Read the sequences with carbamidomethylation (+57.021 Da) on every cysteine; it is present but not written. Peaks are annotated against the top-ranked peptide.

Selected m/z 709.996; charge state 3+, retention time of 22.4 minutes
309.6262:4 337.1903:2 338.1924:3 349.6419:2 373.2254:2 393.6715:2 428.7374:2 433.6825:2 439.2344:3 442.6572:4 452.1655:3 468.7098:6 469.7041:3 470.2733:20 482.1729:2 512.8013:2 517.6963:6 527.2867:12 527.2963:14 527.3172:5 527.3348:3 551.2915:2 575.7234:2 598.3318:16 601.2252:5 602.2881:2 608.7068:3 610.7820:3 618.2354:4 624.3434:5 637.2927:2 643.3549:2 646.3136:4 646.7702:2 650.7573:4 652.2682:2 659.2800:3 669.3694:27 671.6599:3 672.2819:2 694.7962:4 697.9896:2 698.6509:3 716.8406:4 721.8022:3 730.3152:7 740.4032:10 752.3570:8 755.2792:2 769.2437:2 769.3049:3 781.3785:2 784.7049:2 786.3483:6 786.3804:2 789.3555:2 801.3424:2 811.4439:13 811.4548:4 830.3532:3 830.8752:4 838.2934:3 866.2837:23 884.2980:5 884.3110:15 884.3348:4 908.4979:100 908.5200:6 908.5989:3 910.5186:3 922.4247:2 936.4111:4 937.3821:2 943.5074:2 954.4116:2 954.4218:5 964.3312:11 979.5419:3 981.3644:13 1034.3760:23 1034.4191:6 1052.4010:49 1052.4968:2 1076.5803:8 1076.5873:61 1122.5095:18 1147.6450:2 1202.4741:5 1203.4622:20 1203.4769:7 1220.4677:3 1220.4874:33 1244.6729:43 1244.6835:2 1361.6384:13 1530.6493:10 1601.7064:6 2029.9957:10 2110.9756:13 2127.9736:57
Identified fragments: 309.6262 (b(5)-H3PO4 2+) | 337.1903 (int PAPA) | 373.2254 (y(3)) | 393.6715 (b(7)-H3PO4 2+) | 439.2344 (int PAAAAG) | 442.6572 (b(7) 2+) | 452.1655 (b(3)) | 470.2733 (y(4)) | 482.1729 (b(8)-H2O 2+) | 517.6963 (b(9)-H2O 2+) | 527.2963 (y(5)) | 598.3318 (y(6)) | 618.2354 (b(5)-H3PO4) | 650.7573 (b(12)-NH3 2+) | 659.2800 (b(12) 2+) | 669.3694 (y(7)) | 694.7962 (b(13) 2+) | 716.8406 (b(15)-H3PO4 2+) | 721.8022 (b(14)-NH3 2+) | 730.3152 (b(14) 2+) | 740.4032 (y(8)) | 752.3570 (b(16)-H3PO4 2+) | 781.3785 (y(17)-H2O 2+) | 801.3424 (b(16) 2+) | 811.4439 (y(9)) | 866.2837 (b(7)-H2O) | 884.3110 (b(7)) | 908.4979 (y(10)) | 922.4247 (y(19) 2+) | 954.4218 (b(9)-H3PO4) | 964.3312 (b(8)-NH3) | 979.5419 (y(11)) | 981.3644 (b(8)) | 1034.3760 (b(9)-H2O) | 1052.4010 (b(9)) | 1076.5873 (y(12)) | 1122.5095 (b(11)-H3PO4) | 1202.4741 (b(11)-H2O) | 1203.4622 (b(11)-NH3) | 1203.4769 (b(11)-H2O isotope) | 1220.4874 (b(11)) | 1244.6729 (y(14)) | 1361.6384 (b(14)-H3PO4) | 1530.6493 (b(15)) | 1601.7064 (b(16)) | 2127.9736 (p)
Peptide matches:
1) QRS[Phospho]PS[Phospho]PAPAPAPAAAAGPPTR, probability 99%
Mods: phosphorylation on S3 and phosphorylation on S5
Chemical formula: C85H140N28O32P2
Calculated mass: 2126.9664 Da
Bond coverage: 14 of 20
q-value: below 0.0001
From protein: Splicing factor, arginine/serine-rich 19 (SCAF1, Q9H7N4)
Position in protein: 496-516

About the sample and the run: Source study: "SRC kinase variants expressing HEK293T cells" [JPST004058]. The sample comes from Homo sapiens. Sample conditions: strain: HEK293T; material: cell lysate; extract: TiO2 phosphopeptide enrichment. Proteins were proteolysed with trypsin.